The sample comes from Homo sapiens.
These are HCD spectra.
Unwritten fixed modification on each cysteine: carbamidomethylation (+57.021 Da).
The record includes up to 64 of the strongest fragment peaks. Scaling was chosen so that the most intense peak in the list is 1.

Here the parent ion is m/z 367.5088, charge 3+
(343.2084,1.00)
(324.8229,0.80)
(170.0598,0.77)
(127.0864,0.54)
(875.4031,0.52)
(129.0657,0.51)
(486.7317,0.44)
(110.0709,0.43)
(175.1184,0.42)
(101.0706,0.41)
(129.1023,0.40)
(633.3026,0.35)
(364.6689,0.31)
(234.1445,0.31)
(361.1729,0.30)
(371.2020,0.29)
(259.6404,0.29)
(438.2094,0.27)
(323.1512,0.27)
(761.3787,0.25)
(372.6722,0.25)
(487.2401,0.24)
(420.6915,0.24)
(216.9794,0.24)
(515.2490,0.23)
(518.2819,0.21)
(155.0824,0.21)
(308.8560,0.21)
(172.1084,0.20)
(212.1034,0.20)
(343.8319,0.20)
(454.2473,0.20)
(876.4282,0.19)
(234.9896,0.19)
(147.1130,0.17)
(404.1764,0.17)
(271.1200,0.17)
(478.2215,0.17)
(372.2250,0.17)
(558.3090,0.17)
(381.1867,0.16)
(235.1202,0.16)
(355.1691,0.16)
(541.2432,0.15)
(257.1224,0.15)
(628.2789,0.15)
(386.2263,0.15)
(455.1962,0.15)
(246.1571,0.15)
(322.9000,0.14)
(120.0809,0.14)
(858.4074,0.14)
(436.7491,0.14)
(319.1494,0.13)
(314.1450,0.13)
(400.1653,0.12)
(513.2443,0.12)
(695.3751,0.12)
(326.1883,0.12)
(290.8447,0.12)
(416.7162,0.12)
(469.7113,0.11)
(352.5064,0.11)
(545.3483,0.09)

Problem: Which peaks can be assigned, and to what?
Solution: [(324.8229, "y8+++"), (875.4031, "y7"), (129.0657, "b2"), (486.7317, "y8++"), (110.0709, "imm. H"), (101.0706, "a2"), (129.1023, "y1-H2O"), (633.3026, "y5"), (234.1445, "y2"), (371.2020, "y3"), (259.6404, "y4++"), (438.2094, "y7++"), (372.6722, "y6-NH3++"), (515.2490, "y9++"), (518.2819, "y4"), (343.8319, "y9+++"), (147.1130, "y1"), (478.2215, "y8-NH3++"), (381.1867, "y6++"), (120.0809, "imm. F"), (400.1653, "internal DFH")]

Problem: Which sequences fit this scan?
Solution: AGPNQDFHSK (high)